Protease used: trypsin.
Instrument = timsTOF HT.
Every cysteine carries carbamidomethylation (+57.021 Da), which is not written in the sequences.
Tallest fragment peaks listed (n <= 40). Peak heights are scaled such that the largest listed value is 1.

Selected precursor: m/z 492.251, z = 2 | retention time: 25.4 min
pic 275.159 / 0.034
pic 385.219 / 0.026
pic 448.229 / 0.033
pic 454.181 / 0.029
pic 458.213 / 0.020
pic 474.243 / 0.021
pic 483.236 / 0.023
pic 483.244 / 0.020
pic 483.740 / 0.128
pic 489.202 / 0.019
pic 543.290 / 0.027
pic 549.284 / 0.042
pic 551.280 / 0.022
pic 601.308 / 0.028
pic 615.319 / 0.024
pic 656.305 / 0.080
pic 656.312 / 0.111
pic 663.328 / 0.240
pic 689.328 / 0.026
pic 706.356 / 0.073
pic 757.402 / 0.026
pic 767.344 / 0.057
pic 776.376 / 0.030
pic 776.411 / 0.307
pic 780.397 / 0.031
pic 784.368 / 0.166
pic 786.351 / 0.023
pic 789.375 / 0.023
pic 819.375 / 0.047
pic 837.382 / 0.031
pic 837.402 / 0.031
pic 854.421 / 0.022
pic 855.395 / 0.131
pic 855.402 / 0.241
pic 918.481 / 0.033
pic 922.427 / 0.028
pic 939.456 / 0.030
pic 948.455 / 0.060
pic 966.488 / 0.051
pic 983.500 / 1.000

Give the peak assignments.
| m/z | ion |
|---|---|
| 656.31 | y6 |
| 784.37 | y7 |
| 855.40 | y8 |
| 385.22 | b4 |
| 706.36 | b7 |
| 837.40 | b8 |
| 767.34 | y7-NH3 |
| 601.31 | b6-H2O |
| 689.33 | b7-NH3 |
| 819.38 | b8-H2O |
| 483.24 | precursor-H2O++ |
| 483.74 | precursor-NH3++ |
| 983.50 | precursor |

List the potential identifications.
KAQGFSSMK - 0.99

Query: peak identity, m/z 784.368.
Ion: y7. m/z: 784.368. Corresponds to the last 7 residues (QGFSSMK), charge 1+.

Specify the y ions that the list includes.
y6, y7 and y8.

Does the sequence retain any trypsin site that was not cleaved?
1, after K1.

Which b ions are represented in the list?
b4, b7 and b8.